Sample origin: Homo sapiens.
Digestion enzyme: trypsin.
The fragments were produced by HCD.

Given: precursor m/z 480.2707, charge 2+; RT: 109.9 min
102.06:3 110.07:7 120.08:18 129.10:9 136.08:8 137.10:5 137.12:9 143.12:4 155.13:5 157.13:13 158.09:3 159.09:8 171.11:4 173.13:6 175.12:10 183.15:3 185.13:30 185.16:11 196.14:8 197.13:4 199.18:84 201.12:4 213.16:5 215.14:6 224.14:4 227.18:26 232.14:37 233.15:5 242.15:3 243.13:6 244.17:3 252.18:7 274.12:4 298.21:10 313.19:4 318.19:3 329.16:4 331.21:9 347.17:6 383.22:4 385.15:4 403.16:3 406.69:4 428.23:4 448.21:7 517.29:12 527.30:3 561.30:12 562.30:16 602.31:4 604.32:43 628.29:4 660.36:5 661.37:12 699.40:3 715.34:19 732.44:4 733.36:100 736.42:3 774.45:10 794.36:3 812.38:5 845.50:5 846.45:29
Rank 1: ILESWVGR (prob. 99%)
Chemical formula: C44H70N12O12; Theoretical neutral mass: 958.5236 Da; Observed mass: 958.527 Da; Residues whose order the peaks leave open: none
Labelled peaks: y6 (733.36); a2 (199.18); y5 (604.32); y2 (232.14); y7 (846.45); b2 (227.18); y4 (517.29); y1 (175.12); y3 (331.21); imm. W (159.09); internal-LE-CO (215.14); internal-LE (243.13); internal-ESW-H2O (385.15); internal-SW (274.12); imm. E (102.06); y1-NH3 (158.09); internal-ESW (403.16)